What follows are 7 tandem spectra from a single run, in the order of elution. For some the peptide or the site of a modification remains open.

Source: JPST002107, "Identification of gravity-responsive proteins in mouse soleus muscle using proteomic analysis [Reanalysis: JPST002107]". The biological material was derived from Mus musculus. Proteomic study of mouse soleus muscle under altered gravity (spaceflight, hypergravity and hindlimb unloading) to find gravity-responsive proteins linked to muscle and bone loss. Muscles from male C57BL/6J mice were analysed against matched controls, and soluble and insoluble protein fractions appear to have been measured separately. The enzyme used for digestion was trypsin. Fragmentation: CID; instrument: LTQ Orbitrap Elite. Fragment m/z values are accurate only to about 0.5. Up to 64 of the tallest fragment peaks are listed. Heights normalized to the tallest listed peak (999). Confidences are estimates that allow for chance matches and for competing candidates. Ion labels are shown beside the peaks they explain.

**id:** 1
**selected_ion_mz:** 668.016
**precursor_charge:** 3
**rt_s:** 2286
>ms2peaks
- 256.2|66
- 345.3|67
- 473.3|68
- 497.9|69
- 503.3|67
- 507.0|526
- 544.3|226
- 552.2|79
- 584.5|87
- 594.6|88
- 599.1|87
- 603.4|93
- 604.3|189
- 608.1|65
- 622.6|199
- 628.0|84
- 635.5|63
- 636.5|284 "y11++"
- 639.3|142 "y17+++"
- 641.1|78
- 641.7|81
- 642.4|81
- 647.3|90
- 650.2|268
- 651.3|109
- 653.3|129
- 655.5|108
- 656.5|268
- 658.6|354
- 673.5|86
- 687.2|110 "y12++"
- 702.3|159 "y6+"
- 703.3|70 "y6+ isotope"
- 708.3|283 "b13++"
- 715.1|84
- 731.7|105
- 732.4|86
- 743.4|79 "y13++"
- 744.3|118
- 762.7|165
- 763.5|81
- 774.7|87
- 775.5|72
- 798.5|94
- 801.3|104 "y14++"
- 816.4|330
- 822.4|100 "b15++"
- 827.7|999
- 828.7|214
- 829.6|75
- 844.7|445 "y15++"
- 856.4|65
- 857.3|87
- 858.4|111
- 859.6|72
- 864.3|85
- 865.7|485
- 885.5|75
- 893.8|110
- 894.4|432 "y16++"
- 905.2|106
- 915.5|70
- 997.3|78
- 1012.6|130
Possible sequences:
- SKVSDLTQAANK(+57.02)NNDALR (0.50)
- SKVSD(+57.02)LTQAANKNNDALR (0.10)
- SK(+57.02)VSDLTQAANKNNDALR (0.10)
These differ only in where the modification sits.

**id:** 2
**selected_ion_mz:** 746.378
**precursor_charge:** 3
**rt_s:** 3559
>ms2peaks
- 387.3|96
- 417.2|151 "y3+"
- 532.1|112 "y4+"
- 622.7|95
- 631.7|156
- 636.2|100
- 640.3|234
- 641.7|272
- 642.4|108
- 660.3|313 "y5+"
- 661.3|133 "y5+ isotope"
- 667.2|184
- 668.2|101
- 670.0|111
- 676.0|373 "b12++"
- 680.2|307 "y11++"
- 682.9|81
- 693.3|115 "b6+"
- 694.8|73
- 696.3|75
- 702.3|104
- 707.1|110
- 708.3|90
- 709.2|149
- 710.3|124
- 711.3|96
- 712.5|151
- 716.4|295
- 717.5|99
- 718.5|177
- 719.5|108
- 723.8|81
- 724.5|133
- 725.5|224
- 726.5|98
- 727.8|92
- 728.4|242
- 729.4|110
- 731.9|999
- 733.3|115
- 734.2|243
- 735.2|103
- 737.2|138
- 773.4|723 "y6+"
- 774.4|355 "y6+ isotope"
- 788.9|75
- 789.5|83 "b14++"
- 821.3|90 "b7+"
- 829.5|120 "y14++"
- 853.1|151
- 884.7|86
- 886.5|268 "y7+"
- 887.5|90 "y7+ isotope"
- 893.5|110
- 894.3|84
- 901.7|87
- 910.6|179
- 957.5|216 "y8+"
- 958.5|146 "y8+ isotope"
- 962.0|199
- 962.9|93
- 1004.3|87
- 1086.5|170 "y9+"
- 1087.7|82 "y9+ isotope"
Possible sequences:
- TPDHEIQGSK(+58.01)EALIQDLER (0.40)

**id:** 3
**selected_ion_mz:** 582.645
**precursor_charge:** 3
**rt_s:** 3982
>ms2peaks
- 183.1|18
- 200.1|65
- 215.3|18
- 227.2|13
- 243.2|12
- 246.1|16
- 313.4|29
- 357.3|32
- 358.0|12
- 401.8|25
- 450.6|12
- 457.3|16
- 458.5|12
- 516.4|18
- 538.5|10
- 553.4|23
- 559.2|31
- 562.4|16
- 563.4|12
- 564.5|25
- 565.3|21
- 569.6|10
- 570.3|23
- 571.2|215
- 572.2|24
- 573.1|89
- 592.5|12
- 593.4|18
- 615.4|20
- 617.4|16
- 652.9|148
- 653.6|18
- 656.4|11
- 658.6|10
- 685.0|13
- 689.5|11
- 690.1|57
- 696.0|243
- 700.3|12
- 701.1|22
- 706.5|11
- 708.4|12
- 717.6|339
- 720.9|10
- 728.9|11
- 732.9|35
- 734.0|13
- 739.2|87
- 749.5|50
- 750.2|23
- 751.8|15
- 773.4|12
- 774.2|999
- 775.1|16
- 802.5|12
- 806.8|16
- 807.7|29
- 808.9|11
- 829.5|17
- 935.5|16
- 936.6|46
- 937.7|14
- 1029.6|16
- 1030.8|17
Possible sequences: unknown

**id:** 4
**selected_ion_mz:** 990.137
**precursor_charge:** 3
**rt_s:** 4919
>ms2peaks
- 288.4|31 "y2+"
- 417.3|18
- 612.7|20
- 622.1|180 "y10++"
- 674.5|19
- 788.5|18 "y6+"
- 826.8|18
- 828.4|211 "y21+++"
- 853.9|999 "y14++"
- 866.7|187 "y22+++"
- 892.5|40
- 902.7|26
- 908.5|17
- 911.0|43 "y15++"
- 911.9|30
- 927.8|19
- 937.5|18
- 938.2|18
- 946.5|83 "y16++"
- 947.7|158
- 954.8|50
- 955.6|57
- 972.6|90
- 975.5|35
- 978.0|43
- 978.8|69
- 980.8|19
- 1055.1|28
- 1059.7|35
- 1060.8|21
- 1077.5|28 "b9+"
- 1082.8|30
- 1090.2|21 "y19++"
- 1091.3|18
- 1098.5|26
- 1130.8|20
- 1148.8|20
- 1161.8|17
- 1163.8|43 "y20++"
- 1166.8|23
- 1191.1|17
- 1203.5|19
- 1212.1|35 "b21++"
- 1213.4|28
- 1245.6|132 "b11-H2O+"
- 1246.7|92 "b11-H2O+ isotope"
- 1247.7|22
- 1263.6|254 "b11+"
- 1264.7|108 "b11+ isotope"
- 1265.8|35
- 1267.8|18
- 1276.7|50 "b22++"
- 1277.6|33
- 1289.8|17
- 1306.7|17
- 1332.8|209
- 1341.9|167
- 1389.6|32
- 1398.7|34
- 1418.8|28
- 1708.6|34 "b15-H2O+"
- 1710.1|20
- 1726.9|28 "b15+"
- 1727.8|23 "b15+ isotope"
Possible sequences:
- ELEDRFASEAN(+0.98)GYQDNIARLEEEIR (0.85)
Calculated mass: 2967.3846 Da
Bond coverage: 12 of 24
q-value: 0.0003

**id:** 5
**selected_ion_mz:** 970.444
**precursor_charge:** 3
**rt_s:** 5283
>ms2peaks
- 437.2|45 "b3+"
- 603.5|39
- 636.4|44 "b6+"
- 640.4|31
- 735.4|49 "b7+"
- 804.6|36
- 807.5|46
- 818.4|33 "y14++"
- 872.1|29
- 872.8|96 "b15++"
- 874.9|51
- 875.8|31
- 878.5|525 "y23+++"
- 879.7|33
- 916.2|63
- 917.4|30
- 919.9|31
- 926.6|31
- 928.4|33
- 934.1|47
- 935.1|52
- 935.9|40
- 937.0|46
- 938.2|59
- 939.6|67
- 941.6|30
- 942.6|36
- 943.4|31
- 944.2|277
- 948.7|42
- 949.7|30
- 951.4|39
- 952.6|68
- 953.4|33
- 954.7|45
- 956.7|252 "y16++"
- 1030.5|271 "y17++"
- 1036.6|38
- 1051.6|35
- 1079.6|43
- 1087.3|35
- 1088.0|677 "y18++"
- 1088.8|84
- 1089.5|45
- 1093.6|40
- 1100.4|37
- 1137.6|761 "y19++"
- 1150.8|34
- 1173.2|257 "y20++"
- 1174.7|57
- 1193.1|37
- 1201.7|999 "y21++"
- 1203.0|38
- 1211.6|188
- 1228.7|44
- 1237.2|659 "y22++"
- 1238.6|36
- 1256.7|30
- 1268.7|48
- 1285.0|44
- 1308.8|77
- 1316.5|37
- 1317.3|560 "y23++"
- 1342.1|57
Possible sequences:
- YLC(+57.02)AGAVDFYNNLENFN(+0.98)VDKEAGER (0.60)
- YLC(+57.02)AGAVDFYNNLEN(+0.98)FNVDKEAGER (0.25)
- YLC(+57.02)AGAVDFYNN(+0.98)LENFNVDKEAGER (0.05)
These differ only in where the modification sits.

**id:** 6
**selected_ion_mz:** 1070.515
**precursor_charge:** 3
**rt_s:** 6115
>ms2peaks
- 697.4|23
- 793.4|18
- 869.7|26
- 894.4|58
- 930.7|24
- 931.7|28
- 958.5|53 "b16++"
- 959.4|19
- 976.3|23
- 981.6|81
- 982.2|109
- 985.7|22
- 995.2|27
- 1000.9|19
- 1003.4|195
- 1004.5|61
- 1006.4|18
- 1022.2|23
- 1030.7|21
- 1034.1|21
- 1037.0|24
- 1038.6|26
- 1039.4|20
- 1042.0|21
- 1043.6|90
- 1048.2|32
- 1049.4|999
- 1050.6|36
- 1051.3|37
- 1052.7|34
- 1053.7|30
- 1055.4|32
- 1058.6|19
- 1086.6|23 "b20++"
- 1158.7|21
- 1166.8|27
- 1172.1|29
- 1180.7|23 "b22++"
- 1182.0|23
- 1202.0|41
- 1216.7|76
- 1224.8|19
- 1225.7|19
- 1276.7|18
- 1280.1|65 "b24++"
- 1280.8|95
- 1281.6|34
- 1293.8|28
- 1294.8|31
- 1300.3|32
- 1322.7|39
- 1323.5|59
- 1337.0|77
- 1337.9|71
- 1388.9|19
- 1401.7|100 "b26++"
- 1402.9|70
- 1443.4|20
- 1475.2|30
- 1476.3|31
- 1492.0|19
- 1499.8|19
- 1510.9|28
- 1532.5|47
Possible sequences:
- SDLSRELEEISERLEEAGGATSAQIEM(+15.99)NK as its M+1 isotope (0.55)
- SDLSRELEEISERLEEAGGATSAQ(+0.98)IEM(+15.99)NK (0.20)
- SDLSRELEEISERLEEAGGATSAQIEM(+15.99)N(+0.98)K (0.10)

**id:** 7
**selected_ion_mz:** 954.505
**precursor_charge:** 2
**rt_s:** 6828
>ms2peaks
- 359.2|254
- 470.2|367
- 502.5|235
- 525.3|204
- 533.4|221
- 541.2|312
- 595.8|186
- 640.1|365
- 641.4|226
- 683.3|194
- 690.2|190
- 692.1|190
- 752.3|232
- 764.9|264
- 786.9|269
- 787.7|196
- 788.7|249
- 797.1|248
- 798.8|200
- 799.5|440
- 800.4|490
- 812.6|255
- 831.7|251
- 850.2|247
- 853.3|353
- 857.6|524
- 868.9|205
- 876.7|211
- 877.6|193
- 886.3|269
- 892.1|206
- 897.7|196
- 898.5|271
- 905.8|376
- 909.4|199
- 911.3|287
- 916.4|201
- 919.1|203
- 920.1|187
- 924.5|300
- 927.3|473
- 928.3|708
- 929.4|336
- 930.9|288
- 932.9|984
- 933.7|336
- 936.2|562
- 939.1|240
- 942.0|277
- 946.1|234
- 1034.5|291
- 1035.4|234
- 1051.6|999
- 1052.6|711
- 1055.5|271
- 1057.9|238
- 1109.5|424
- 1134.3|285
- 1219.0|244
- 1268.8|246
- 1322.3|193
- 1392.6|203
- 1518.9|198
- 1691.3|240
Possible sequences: not identified